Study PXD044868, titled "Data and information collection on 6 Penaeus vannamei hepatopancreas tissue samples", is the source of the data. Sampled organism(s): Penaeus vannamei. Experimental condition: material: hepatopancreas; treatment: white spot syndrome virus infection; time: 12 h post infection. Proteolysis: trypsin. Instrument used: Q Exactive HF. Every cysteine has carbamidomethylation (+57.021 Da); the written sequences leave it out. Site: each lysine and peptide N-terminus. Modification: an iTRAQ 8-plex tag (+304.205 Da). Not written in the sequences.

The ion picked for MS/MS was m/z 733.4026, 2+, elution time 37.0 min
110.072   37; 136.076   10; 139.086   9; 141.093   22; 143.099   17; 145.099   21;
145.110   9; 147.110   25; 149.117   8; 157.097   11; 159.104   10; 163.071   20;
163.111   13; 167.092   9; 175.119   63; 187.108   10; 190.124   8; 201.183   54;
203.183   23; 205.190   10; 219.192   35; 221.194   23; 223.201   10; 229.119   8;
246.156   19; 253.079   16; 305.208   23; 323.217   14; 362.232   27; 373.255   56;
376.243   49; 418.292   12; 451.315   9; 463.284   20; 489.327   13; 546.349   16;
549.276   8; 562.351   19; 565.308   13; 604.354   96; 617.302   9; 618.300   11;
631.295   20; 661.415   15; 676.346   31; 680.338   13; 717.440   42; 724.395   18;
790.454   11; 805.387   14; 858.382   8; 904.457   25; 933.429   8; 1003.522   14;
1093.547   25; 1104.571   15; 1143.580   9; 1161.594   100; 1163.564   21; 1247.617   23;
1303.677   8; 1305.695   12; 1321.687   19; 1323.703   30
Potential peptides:
* GTVVEGMDVVR: 0.99
Modified residues: only the fixed ones | Calculated monoisotopic mass: 1464.7913 Da | Error: -0.5 ppm | Share of listed intensity explained: 26% | Backbone bonds with an ion: 7 of 10 | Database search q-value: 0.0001 | Measured neutral mass: 1464.791 Da | Specificity: one end was not made by the enzyme
Identified fragments: 175.119 [y1] | 373.255 [y3] | 676.346 [y6] | 805.387 [y7] | 904.457 [y8] | 1003.522 [y9] | 1104.571 [y10] | 362.232 [b1] | 463.284 [b2] | 562.351 [b3] | 661.415 [b4] | 790.454 [b5] | 1093.547 [b8] | 724.395 [precursor-H2O++]